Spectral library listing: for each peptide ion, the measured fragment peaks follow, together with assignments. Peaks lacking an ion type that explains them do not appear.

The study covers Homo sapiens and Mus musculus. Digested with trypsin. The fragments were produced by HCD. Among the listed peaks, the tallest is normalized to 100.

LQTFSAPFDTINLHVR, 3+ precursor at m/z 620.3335
110.072 | 17 imm. H
120.081 | 100 imm. F
175.119 | 41 y1
225.123 | 35 b2-NH3
242.150 | 69 b2
274.188 | 31 y2
360.157 | 48 internal-PFD
411.246 | 28 y3
606.332 | 53 y10(2+)
638.378 | 37 y5
751.460 | 20 y6
852.506 | 31 y7
967.533 | 35 y8
1114.597 | 19 y9
1211.660 | 50 y10
Chance of being right: 99%

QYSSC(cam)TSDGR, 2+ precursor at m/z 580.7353
101.071 | 11 a1
133.044 | 15 imm. C(cam)
136.076 | 25 imm. Y
175.119 | 11 y1
232.141 | 100 y2
248.070 | 9 internal-SC(cam)
264.134 | 54 a2
274.118 | 26 b2-H2O
275.102 | 12 b2-NH3
292.130 | 10 b2
347.168 | 8 y3
361.149 | 10 b3-H2O
362.134 | 18 b3-NH3
434.199 | 31 y4
535.249 | 50 y5
571.732 | 46 precursor-H2O(2+)
695.278 | 40 y6
782.306 | 43 y7
869.343 | 99 y8
911.324 | 7 b8-H2O
1032.399 | 11 y9
Chance of being right: 99%

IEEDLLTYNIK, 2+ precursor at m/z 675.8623
102.055 | 19 imm. E
129.103 | 42 y1-H2O
130.087 | 27 y1-NH3
136.076 | 100 imm. Y
147.113 | 50 y1
215.139 | 74 a2
243.134 | 48 b2
260.197 | 13 y2
374.239 | 24 y3
379.160 | 12 internal-TYN
537.299 | 13 y4
638.354 | 26 y5
751.422 | 33 y6
1108.580 | 22 y9
Chance of being right: 99%

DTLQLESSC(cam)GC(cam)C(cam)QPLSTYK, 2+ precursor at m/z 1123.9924
101.071 | 10 imm. Q
129.102 | 11 y1-H2O
130.087 | 5 y1-NH3
136.076 | 8 imm. Y
147.113 | 18 y1
189.087 | 7 a2
199.071 | 9 b2-H2O
214.155 | 8 internal-LQ-CO
215.139 | 7 internal-TL
217.082 | 30 b2
242.150 | 60 internal-LQ
310.177 | 22 y2
312.155 | 59 b3-H2O
330.167 | 27 b3
353.182 | 5 internal-QLE-H2O
371.192 | 8 internal-QLE
411.222 | 25 y3
440.216 | 9 b4-H2O
441.199 | 9 b4-NH3
458.225 | 44 b4
498.257 | 50 y4
553.299 | 8 b5-H2O
554.286 | 7 b5-NH3
570.246 | 4 y9-NH3(2+)
571.312 | 27 b5
672.360 | 5 a6
682.342 | 5 b6-H2O
700.350 | 12 b6
708.393 | 100 y6
787.382 | 5 b7
819.422 | 7 y7-NH3
996.482 | 13 y8
1156.510 | 8 y9
1213.533 | 24 y10
1373.577 | 14 y11
1460.606 | 19 y12
1547.630 | 38 y13
1658.647 | 5 y14-H2O
1676.681 | 21 y14
Chance of being right: 99%